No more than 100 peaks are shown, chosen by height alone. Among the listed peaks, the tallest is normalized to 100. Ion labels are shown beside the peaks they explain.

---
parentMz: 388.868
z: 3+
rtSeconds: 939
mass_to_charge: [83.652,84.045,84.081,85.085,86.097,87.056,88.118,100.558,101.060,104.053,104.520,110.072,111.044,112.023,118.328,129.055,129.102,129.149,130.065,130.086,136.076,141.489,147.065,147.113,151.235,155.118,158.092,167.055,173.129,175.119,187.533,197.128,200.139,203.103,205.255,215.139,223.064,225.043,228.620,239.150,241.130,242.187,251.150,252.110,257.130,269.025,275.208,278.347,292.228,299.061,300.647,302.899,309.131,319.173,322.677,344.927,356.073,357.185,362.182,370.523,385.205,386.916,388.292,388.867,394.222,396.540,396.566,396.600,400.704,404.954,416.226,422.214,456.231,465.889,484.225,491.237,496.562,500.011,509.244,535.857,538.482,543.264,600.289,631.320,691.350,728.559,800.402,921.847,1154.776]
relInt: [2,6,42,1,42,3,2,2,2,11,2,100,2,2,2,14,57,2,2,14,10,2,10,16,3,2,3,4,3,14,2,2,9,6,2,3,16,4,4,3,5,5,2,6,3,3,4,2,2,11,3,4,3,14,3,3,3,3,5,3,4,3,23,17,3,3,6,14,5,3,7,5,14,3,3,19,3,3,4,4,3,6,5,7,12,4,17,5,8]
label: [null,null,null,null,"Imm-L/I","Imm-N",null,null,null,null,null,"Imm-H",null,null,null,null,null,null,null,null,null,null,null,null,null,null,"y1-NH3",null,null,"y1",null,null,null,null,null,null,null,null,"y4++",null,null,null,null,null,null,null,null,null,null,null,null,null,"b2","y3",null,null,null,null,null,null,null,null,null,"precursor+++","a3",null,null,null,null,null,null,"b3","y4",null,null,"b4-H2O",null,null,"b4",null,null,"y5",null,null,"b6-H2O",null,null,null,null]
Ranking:
#1 [Carbamidomethyl]-HNLSLSHGSR: speculative, 15%
#2 H[Carbamidomethyl]NLSLSHGSR: speculative, 10%
#3 something else: fair, 75%
The fragments leave the site open.
Observed mass: 1163.582 Da

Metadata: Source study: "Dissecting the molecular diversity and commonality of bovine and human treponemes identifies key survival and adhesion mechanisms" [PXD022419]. The sample: organism: Treponema phagedenis; material: cell pellet. Proteolytic enzyme: trypsin. Instrument used: Q Exactive.